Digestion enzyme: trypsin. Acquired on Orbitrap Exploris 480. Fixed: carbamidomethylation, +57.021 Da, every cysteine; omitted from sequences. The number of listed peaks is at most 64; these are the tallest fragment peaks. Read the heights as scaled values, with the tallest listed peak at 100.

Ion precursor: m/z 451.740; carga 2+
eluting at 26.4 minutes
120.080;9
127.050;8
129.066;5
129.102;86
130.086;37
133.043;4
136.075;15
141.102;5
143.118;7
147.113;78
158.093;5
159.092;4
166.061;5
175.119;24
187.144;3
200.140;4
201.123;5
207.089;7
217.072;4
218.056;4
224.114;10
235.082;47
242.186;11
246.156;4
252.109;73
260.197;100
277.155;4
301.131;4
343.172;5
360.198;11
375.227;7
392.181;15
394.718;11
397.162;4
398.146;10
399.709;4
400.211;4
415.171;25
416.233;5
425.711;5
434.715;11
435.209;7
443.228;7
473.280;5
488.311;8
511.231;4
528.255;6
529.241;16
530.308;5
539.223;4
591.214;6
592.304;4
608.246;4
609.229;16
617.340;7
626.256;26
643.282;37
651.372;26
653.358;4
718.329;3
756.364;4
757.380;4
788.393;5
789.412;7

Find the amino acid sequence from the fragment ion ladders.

The precursor ion (m/z 451.740, charge 2+) has a neutral mass of 901.465 Da.

y fragments, read from the C-terminus, starting with one water and one proton (19.018):
y1 147.113: +128.095 = K
y2 260.197: +113.084 = L/I
y3 375.227: +115.030 = D
y4 488.311: +113.084 = L/I
y5 651.372: +163.061 = Y
What is left from the last y ion to MH+: 251.10 = possibly H + N (order not shown)

b ions, from the N-terminus, starting at a proton (1.007):
b2 252.109: +251.102 = possibly H + N (order not shown)
b3 415.171: +163.062 = Y
b4 528.255: +113.084 = L/I
b5 643.282: +115.027 = D
b6 756.364: +113.082 = L/I
End of the b ladder to MH+ - H2O: 128.10 = K

So far the sequence reads <gap 251.102>YLDLK, with masses in place of the unread parts. L is written for L/I.

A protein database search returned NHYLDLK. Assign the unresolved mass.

The gap of 251.102 is NH, calculated 251.102.
Total: 901.466 Da calculated, 901.465 Da from the precursor.

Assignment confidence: firm
Explained peaks:
m/z 260.20: y(2)
m/z 129.10: y(1)-H2O
m/z 147.11: y(1)
m/z 252.11: b(2)
m/z 235.08: b(2)-NH3
m/z 130.09: y(1)-NH3
m/z 643.28: b(5)
m/z 651.37: y(5)
m/z 626.26: b(5)-NH3
m/z 415.17: b(3)
m/z 529.24: int. HYLD
m/z 392.18: int. YLD
m/z 136.08: Imm-Y
m/z 394.72: y(6)++
m/z 242.19: y(2)-H2O
m/z 398.15: b(3)-NH3
m/z 224.11: a(2)
m/z 488.31: y(4)
m/z 443.23: prec-NH3++
m/z 375.23: y(3)
m/z 528.26: b(4)
m/z 511.23: b(4)-NH3
m/z 301.13: int. HY
m/z 756.36: b(6)
m/z 277.16: int. YL
m/z 397.16: b(3)-H2O